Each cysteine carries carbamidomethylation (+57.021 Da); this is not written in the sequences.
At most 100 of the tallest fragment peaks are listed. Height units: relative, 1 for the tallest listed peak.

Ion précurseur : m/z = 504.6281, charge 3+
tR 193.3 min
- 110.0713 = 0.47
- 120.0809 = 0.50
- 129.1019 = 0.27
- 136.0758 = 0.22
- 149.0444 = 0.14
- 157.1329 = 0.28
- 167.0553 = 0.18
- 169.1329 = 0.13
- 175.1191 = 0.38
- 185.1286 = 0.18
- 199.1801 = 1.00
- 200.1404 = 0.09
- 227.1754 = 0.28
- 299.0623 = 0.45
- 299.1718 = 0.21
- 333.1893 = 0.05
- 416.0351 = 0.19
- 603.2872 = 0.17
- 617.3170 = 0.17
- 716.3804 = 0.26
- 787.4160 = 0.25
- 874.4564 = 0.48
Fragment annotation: 175.12 y(1) +R | 333.19 y(3) +GT | 617.32 y(5) +FH | 716.38 y(6) +V | 787.42 y(7) +A | 874.46 y(8) +S | 227.18 b(2) +II | 199.18 a(2) | 157.13 int. IA-CO | 185.13 int. IA | 299.17 int. ALN | 110.07 immonium H | 120.08 immonium F
Proposed peptide: IIALNLSAVFHGTR
Posterior probability: 0.99
PTMs: none | Molecular formula: C69H114N20O18 | Calculated mass: 1510.8620 Da | Precursor mass error: +0.3 ppm | Share of listed intensity explained: 71% | Backbone bonds with an ion: 7 of 13 | Measured neutral mass: 1510.862 Da

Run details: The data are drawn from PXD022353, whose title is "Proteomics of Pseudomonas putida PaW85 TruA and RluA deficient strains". Organism(s): Pseudomonas putida KT2440. The sample: strain: PaW85 (KT2440 isogenic); material: whole cells; genotype: truA deletion; medium: M9 glucose + casamino acids; time: mid-log phase. Peptides were generated by digestion with trypsin. MS instrument: LTQ Orbitrap XL.